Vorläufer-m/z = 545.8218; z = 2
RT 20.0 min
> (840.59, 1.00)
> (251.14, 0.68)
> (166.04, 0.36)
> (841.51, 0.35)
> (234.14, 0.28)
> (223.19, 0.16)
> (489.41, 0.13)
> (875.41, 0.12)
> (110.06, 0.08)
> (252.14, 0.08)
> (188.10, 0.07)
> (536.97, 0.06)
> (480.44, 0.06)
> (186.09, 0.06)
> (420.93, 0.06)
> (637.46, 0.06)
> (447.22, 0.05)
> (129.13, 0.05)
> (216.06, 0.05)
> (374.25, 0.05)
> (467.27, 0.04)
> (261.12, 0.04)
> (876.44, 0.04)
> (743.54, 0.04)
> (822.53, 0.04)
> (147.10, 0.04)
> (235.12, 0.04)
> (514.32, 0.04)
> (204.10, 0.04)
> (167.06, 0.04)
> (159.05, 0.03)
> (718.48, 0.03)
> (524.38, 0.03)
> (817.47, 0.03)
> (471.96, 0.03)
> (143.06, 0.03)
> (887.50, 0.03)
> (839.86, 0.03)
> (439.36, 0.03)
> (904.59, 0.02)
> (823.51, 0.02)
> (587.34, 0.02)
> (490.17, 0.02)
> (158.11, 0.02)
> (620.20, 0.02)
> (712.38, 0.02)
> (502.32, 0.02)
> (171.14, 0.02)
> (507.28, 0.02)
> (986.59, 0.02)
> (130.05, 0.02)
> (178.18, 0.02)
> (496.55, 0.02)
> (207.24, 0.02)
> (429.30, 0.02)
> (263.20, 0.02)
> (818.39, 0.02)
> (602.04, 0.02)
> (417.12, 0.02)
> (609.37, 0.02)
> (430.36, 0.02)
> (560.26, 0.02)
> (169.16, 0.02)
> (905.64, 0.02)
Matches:
  IHPGVNVGIGK, firm
Calculated mass: 1089.6295 Da
Error: -0.4 ppm
Explained intensity: 62%
Backbone bonds with an ion: 7 of 10
From protein: Large ribosomal subunit protein bL27 (rpmA, B8I178)
Species: Ruminiclostridium cellulolyticum
Observed mass: 1089.629 Da
Order taken from the database: G4-V5, N6-V7, G8-I9
Peak annotations:
110.06 Imm-H
129.13 y1-H2O
147.10 y1
186.09 y2-H2O
204.10 y2
223.19 a2
234.14 b2-NH3
251.14 b2
374.25 y4
420.93 y9²⁺
489.41 y10²⁺
587.34 y6
743.54 y8
822.53 y9-H2O
840.59 y9
841.51 y9 13C
887.50 b9

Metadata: Conditions of this sample: organism: Ruminiclostridium cellulolyticum + Desulfovibrio vulgaris + Methanospirillum hungatei + Methanosaeta concilii; strain: H10 + Hildenborough + JF-1 + GP6; material: cells (quad-culture cell pellet); medium: modified VM medium with 10 g/L cellulose. Digestion: trypsin. The fragmentation method was HCD, and the measurements were made on LTQ Orbitrap Elite. Expect fragment mass errors of up to 0.5 m/z.